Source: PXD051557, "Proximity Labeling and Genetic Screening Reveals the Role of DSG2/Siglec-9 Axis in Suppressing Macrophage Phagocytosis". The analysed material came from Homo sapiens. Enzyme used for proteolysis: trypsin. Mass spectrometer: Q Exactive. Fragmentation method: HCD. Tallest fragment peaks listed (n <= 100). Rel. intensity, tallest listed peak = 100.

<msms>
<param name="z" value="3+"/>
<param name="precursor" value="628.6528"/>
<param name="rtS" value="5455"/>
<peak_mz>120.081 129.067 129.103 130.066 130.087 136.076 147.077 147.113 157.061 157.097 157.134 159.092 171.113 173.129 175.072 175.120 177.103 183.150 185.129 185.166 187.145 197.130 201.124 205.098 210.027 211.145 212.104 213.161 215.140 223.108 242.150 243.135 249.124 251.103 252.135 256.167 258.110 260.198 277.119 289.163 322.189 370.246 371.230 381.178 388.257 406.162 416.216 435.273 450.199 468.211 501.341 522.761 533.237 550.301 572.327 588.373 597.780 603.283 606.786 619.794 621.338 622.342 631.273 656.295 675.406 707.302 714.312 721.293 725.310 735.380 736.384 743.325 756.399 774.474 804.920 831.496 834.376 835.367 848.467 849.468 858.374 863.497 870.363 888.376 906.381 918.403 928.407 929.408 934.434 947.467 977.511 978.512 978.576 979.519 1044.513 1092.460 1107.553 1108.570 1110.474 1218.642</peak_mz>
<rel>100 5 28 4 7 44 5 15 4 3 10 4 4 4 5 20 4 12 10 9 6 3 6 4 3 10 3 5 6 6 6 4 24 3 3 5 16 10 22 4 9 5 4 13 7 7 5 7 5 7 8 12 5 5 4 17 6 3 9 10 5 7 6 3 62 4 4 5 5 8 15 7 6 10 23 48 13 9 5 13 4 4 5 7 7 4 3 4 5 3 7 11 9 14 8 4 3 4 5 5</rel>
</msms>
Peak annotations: y1 (147.11), y2 (260.20), y3 (388.26), y4 (501.34), y5 (588.37), y6 (675.41), y7 (774.47), y8 (831.50), y14++ (756.40), y15++ (804.92), b2 (175.07), b7 (656.30), b8 (743.33), b9 (906.38), b11 (1110.47), y1-H2O (129.10), y1-NH3 (130.09), y3-H2O (370.25), y3-NH3 (371.23), b2-H2O (157.06), b3-H2O (258.11), b8-H2O (725.31), b9-H2O (888.38), b11-H2O (1092.46), a2 (147.08), internal-GV (157.10), internal-SL-CO (173.13), internal-FG-CO (177.10), internal-SL (201.12), internal-FG (205.10), internal-SY-CO (223.11), internal-LQ (242.15), internal-SY (251.10), internal-PPG (252.14), internal-PPGE (381.18), internal-SSLQ (416.22), internal-PPGES (468.21), internal-PPGESY (631.27), imm. F (120.08), imm. Y (136.08)
Matches:
1. SSTPPGESYFGVSSLQLK - 99%
PTMs: none; Theoretical neutral mass: 1882.9313 Da; Mass error: +2.8 ppm; Backbone bonds with an ion: 14 of 17; Protein's organism: Homo sapiens; Neutral mass: 1882.937 Da